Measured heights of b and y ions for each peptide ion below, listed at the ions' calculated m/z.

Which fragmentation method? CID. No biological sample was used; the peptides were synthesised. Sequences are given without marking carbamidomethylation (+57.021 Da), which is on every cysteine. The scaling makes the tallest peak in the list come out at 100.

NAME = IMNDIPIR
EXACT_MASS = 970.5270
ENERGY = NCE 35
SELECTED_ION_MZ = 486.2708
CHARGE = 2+
MZ | Height | Ion
175.119 | 2 | y1
245.132 | 23 | b2
288.203 | 3 | y2
359.175 | 6 | b3
364.208 | 3 | y6^2
385.256 | 57 | y3
429.729 | 15 | y7^2
474.202 | 11 | b4
498.340 | 14 | y4
587.286 | 21 | b5
613.367 | 13 | y5
727.410 | 100 | y6
797.423 | 2 | b7
858.450 | 8 | y7
END

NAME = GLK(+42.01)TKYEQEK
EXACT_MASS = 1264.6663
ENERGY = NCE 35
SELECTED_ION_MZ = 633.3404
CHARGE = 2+
MZ | Height | Ion
276.155 | 5 | y2
341.218 | 38 | b3
404.214 | 9 | y3
442.266 | 13 | b4
495.766 | 2 | b8^2
533.257 | 11 | y4
548.288 | 100 | y8^2
560.288 | 2 | b9^2
570.361 | 2 | b5
604.830 | 7 | y9^2
696.320 | 54 | y5
733.424 | 10 | b6
824.415 | 33 | y6
862.467 | 26 | b7
925.463 | 90 | y7
990.525 | 15 | b8
1095.568 | 12 | y8
1119.568 | 23 | b9
END

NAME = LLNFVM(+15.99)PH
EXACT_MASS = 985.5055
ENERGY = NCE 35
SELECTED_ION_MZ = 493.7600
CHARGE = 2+
MZ | Height | Ion
156.077 | 3 | y1
227.175 | 29 | b2
253.130 | 17 | y2
341.218 | 17 | b3
380.676 | 20 | y6^2
400.165 | 26 | y3
437.218 | 11 | y7^2
488.287 | 3 | b4
499.233 | 12 | y4
587.355 | 12 | b5
646.302 | 26 | y5
734.391 | 7 | b6
760.345 | 100 | y6
873.429 | 2 | y7
END

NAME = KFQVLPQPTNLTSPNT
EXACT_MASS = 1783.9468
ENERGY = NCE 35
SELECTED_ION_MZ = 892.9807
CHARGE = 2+
MZ | Height | Ion
276.171 | 2 | b2
331.161 | 23 | y3
404.229 | 2 | b3
418.193 | 9 | y4
503.298 | 12 | b4
519.241 | 3 | y5
616.382 | 67 | b5
632.325 | 3 | y6
713.434 | 3 | b6
727.904 | 4 | b13^2
746.368 | 4 | y7
776.430 | 2 | b14^2
833.452 | 7 | b15^2
841.493 | 49 | b7
847.416 | 1 | y8
944.468 | 44 | y9
1039.594 | 7 | b9
1072.527 | 2 | y10
1153.636 | 10 | b10
1169.580 | 100 | y11
1266.720 | 17 | b11
1282.664 | 26 | y12
1367.768 | 25 | b12
1381.732 | 2 | y13
1454.800 | 64 | b13
1509.791 | 2 | y14
END

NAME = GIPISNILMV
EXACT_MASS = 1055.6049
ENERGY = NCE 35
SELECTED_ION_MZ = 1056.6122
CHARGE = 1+
MZ | Height | Ion
468.282 | 3 | b5
582.325 | 5 | b6
589.338 | 1 | y5
676.370 | 5 | y6
695.409 | 33 | b7
808.493 | 49 | b8
886.507 | 100 | y8
939.533 | 96 | b9
END

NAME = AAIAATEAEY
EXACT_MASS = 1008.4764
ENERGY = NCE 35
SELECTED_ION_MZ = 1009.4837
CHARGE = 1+
MZ | Height | Ion
398.240 | 2 | b5
499.287 | 3 | b6
612.251 | 4 | y5
628.330 | 15 | b7
683.288 | 4 | y6
699.367 | 27 | b8
754.325 | 5 | y7
828.410 | 100 | b9
867.409 | 3 | y8
END

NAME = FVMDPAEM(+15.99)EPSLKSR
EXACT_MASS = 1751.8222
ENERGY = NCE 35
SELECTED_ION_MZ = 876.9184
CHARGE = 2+
MZ | Height | Ion
262.151 | 1 | y2
390.246 | 3 | y3
493.212 | 6 | b4
503.330 | 1 | y4
546.771 | 1 | y9^2
582.290 | 2 | y10^2
590.264 | 3 | b5
630.816 | 100 | y11^2
661.301 | 1 | b6
687.415 | 19 | y6
688.330 | 15 | y12^2
753.850 | 16 | y13^2
790.344 | 3 | b7
803.384 | 2 | y14^2
816.457 | 5 | y7
937.379 | 2 | b8
963.493 | 7 | y8
1066.422 | 5 | b9
1092.535 | 3 | y9
1163.573 | 2 | y10
1260.625 | 21 | y11
1363.591 | 2 | b12
1375.652 | 2 | y12
1506.693 | 2 | y13
END